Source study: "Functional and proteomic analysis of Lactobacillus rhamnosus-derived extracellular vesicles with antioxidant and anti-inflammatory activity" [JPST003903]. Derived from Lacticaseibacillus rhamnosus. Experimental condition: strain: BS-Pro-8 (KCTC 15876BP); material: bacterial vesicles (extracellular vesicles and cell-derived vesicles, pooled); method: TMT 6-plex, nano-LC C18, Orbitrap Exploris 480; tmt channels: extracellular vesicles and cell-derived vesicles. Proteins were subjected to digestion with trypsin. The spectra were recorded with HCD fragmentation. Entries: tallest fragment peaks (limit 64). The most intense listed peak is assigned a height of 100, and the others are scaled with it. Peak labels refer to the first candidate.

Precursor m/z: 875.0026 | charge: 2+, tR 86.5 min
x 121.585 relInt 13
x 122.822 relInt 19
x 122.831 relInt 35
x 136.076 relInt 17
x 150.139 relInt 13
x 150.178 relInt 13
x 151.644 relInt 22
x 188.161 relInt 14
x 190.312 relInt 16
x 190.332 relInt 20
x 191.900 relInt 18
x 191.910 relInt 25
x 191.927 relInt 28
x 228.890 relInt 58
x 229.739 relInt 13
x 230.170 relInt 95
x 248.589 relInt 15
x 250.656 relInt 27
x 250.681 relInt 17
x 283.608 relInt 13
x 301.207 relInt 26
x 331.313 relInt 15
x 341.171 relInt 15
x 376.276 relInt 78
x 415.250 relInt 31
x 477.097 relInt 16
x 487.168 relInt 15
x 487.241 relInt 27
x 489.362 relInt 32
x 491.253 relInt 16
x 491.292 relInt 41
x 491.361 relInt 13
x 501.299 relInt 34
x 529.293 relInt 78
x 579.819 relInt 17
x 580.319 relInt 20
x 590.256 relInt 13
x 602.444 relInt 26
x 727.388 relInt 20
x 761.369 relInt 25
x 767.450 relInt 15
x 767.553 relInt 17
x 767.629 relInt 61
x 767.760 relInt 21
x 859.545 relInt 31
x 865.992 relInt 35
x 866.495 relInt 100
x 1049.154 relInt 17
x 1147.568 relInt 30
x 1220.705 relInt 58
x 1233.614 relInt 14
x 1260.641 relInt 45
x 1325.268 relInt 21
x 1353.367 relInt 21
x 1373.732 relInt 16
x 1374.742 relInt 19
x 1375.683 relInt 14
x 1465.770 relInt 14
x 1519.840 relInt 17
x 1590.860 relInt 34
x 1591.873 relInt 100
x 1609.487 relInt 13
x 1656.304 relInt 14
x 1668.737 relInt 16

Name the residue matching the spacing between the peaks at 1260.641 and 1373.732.
They sit 113.091 apart, and that matches leucine or isoleucine (L/I) (residue mass 113.084).

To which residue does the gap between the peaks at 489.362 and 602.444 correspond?
The residue matching the gap of 113.082 is leucine or isoleucine (L/I), residue mass 113.084.

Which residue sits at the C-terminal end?
K, that is, lysine.

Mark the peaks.
376.28 (y(1)+), 489.36 (y(2)+), 602.44 (y(3)+), 859.55 (y(5)+), 1220.71 (y(8)+), 301.21 (b(1)+), 415.25 (b(2)+), 529.29 (b(3)+), 727.39 (b(5)+), 1147.57 (b(8)+), 1260.64 (b(9)+), 1373.73 (b(10)+), 501.30 (a(3)+), 865.99 (parent-H2O++), 866.50 (parent-NH3++), 136.08 (imm(Y)), 230.17 (whole tag), 1374.74 (b(10)+ isotope)

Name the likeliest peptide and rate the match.
1. [+229.1629]-ANNPTYQEIIK[+229.1629] (almost certain)

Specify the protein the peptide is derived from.
ABC transporter ATP-binding protein (BWR10_05410, A0A171J9R7), residues 557 to 567; number of other genes with the same peptide: 1.

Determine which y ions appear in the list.
y1, y2, y3, y5 and y8.

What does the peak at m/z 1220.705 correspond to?
m/z 1220.705: y(8)+, the last 8 residues (PTYQEIIK), charge 1+.

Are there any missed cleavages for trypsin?
Zero missed sites.